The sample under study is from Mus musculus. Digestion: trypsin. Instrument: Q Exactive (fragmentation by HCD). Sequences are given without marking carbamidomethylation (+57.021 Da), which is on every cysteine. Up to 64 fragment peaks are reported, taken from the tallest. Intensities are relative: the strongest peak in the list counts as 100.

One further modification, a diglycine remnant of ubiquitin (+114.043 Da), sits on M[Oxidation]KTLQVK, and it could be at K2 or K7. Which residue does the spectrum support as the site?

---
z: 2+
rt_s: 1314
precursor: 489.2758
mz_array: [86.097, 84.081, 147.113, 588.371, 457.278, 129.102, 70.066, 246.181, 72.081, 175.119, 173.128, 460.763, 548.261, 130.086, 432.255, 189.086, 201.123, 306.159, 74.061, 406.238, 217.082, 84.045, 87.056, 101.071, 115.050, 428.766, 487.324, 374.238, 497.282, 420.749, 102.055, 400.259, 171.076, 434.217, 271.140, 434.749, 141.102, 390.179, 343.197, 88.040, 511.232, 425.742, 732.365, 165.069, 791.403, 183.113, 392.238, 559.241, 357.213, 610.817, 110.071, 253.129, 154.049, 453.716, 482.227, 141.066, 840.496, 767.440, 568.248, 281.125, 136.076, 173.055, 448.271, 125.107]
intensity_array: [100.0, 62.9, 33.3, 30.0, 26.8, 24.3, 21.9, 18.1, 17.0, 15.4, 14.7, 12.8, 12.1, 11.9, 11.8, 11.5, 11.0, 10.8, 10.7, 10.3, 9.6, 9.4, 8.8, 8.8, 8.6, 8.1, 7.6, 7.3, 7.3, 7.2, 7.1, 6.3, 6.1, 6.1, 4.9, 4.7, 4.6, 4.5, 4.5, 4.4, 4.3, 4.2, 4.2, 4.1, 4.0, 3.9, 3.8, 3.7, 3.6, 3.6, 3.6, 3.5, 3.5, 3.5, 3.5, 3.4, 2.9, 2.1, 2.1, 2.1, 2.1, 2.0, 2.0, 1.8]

Position of the modification: K2. Written out: M[Oxidation]K[GG]TLQVK. Looking at y1 at 147.113, y2 at 246.181 and y5 at 588.371, the match is with K2, not with K7.

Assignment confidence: secure
Assignments: 147.113 y1; 246.181 y2; 374.238 y3; 487.324 y4; 588.371 y5; 390.179 b2; 732.365 b5; 129.102 y1-H2O; 130.086 y1-NH3; 357.213 y3-NH3; 767.440 b6-CH4SO; 457.278 precursor-CH4SO^2; 343.197 int TLQ; 72.081 imm V; 74.061 imm T; 84.045 imm Q-NH3; 84.081 imm K-NH3; 86.097 imm L/I; 101.071 imm Q